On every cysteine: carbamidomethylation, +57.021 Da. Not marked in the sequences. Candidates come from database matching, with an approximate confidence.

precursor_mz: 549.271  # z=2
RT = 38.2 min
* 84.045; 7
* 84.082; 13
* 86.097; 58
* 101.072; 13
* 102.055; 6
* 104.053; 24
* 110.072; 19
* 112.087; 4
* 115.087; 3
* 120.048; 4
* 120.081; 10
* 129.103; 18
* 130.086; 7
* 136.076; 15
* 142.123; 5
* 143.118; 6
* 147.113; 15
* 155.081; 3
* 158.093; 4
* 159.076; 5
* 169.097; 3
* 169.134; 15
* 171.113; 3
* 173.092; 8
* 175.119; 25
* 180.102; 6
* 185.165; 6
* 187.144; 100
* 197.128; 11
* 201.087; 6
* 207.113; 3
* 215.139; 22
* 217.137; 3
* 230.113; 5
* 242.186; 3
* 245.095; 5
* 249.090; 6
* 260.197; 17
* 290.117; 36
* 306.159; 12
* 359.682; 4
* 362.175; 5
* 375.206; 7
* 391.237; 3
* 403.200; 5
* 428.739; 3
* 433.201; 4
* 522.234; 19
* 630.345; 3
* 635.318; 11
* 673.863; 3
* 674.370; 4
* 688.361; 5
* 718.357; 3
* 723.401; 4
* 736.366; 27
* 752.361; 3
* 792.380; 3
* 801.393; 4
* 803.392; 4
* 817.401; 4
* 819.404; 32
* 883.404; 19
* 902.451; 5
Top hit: TLM(ox)TLSEMR, 99%
Modified residues: oxidation on M3 | Molecular formula: C44H80N12O16S2 | Intensity explained: 57% | Bonds covered: 6 of 8 | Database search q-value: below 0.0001 | Precursor neutral mass: 1096.527 Da | Order not fixed by the main ion series: T1-L2, S6-E7
Annotated peaks: 84.05 imm(E-H2O); 86.10 imm(L/I); 102.06 imm(E); 104.05 imm(M); 112.09 imm(R-NH3); 158.09 y1-NH3; 175.12 y1; 187.14 a2; 197.13 b2-H2O; 215.14 b2; 249.09 int M(ox)T; 306.16 y2; 359.68 y6-H2O²⁺; 362.18 b3; 433.20 y7-H2O²⁺; 522.23 y4; 635.32 y5; 718.36 y6-H2O; 736.37 y6; 792.38 b7; 819.40 y7-CH4SO; 883.40 y7

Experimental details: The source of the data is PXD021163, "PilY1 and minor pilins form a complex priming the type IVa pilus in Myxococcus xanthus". The sample was sourced from Myxococcus xanthus DK 1622. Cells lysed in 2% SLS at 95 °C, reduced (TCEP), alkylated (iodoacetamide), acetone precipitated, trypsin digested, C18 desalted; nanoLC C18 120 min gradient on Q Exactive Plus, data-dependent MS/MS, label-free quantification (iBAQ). Sample conditions: strain: DK1622 derivative. The protein sample was treated with trypsin for digestion.